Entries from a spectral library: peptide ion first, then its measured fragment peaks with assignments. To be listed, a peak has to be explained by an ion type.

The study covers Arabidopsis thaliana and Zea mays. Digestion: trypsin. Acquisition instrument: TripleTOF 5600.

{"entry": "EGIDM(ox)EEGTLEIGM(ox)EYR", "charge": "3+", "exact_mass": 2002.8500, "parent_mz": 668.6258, "masses": [215.141,243.139,321.167,338.189,397.174,406.128,415.181,467.235,544.214,607.285,614.265,671.279,673.248,720.361,784.370,820.306,849.403,895.414,913.430,960.343,962.504,978.363,1073.448,1156.517,1220.467], "heights": [12,15,10,26,9,13,12,18,15,50,34,100,12,35,9,10,21,21,35,38,12,18,9,6,7], "assignment": ["int. TL","int. LE","y2-NH3+","y2+","b4-H2O+","int. M(ox)EE","b4+","y3+","b5-H2O+","y5-CH4SO+","y4+","y5+","b6-H2O+","y6-CH4SO+","y6+","b7+","y7-CH4SO+","y7-H2O+","y7+","b9-H2O+","y8-CH4SO+","b9+","b10-H2O+","b11-CH4SO+","b11+"]}
ID confidence: 0.99